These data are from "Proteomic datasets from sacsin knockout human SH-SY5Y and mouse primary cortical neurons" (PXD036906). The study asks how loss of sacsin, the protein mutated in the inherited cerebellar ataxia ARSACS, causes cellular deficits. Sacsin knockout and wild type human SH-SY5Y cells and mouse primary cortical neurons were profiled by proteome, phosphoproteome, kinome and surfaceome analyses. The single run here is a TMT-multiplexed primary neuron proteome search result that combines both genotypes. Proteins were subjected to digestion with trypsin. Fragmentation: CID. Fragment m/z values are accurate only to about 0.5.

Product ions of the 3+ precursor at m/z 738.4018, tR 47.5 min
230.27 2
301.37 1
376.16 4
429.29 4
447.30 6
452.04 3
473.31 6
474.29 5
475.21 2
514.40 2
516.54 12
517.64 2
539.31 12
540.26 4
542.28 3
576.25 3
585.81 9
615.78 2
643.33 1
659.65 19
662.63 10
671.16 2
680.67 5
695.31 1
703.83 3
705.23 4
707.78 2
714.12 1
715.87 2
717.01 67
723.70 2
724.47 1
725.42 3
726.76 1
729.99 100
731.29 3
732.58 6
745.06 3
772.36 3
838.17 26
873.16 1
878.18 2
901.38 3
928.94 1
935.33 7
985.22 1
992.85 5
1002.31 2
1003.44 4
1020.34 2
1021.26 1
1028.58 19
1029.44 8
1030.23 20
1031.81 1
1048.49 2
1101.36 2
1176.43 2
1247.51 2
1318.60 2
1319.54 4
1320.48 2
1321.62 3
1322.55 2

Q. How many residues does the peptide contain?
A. 13 residues long.

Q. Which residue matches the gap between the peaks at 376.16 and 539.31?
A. The residue matching the gap of 163.15 is tyrosine (Y), residue mass 163.06.

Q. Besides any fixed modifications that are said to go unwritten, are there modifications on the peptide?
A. Yes, specifically acetylation on the N-terminus, a TMT 6/10/11-plex tag on K6, a TMT 6/10/11-plex tag on K7 and a TMT 6/10/11-plex tag on K13.

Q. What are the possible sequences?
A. (+42.01)-GETEGK(+229.16)K(+229.16)EEADYK(+229.16) - firm, 99%

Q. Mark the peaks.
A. b11 2+ (838.17), y2 (539.31), y11 3+ or y7-NH3 2+ (662.63), y9 3+ (585.81), p-H2O 3+ (732.58), b8 2+ (680.67), y2 isotope (540.26), y1 (376.16), y4 (725.42), b9 2+ (745.06)